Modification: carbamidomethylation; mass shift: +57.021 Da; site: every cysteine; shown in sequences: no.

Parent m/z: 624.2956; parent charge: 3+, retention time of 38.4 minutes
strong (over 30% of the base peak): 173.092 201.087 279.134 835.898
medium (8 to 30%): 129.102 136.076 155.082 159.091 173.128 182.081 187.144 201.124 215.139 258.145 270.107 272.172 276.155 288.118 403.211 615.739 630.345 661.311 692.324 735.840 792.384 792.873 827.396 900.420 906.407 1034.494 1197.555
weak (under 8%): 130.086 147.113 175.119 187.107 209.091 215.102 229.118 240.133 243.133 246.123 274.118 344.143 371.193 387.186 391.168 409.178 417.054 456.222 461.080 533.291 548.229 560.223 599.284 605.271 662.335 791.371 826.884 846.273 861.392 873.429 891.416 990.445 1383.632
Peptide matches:
  AESLSWYKDEEEKEK	confident
PTMs: none
Chemical formula: C82H123N19O31
Theoretical neutral mass: 1869.8632 Da
Precursor mass error: +0.9 ppm
Explained intensity: 53%
Backbone bonds with an ion: 13 of 14
Protein's organism: Homo sapiens
Precursor neutral mass: 1869.865 Da
Residues the ladder does not order: E12-K13
Ions assigned: 147.113 y1, 276.155 y2, 533.291 y4, 662.335 y5, 791.371 y6, 906.407 y7, 1034.494 y8, 1197.555 y9, 599.284 y9^2, 1383.632 y10, 692.324 y10^2, 735.840 y11^2, 792.384 y12^2, 835.898 y13^2, 900.420 y14^2, 201.087 b2, 288.118 b3, 605.271 b10^2, 129.102 y1-H2O, 130.086 y1-NH3, 258.145 y2-H2O, 387.186 y6-H2O^2, 826.884 y13-H2O^2, 891.416 y14-H2O^2, 270.107 b3-H2O, 173.092 a2, 173.128 internal SL-CO, 201.124 internal SL, 246.123 internal SW-CO, 274.118 internal SW, 136.076 immonium Y, 159.091 immonium W

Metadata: Species: Homo sapiens. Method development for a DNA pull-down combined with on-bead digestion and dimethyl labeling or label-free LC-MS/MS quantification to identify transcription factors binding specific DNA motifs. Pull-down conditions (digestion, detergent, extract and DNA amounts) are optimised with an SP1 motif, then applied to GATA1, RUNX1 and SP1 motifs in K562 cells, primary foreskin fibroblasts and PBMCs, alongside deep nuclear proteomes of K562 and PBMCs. Conditions of this sample: material: peripheral blood mononuclear cell nuclear extract; treatment: none (nuclear proteome); extract: nuclear extract, FASP digest; method: label-free, SAX fractionation; fraction: SAX pH 3. Fragmentation: HCD.